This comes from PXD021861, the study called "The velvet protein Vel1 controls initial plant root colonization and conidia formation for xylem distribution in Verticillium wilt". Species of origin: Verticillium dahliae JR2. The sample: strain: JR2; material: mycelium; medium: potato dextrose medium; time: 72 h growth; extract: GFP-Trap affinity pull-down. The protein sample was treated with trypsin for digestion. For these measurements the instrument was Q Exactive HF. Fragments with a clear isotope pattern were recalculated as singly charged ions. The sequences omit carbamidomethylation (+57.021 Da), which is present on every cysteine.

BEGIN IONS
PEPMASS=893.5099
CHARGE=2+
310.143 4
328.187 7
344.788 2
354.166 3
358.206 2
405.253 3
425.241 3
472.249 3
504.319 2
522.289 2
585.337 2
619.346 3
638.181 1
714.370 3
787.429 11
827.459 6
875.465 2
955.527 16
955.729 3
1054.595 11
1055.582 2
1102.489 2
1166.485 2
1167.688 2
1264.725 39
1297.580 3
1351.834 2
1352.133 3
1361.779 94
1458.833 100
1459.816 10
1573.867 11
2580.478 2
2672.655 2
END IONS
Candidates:
* VIDPPPIVQLEINNPK (near certain)
Modified residues: none; Theoretical neutral mass: 1785.0036 Da; Bonds covered: 12 of 15; Measured neutral mass: 1785.005 Da; Residues whose order the peaks leave open: V1-I2, N14-K16
Annotated peaks: {"1458.83": "y13", "1361.78": "y12", "1264.73": "y11", "955.53": "y8", "1054.60": "y9", "787.43": "y14^2", "1573.87": "y14", "328.19": "b3", "827.46": "y7", "425.24": "b4", "619.35": "b6", "405.25": "int. PPPI", "714.37": "y6", "472.25": "y4", "522.29": "b5", "358.21": "y3", "1167.69": "y10", "585.34": "y5", "504.32": "int. PPPIV"}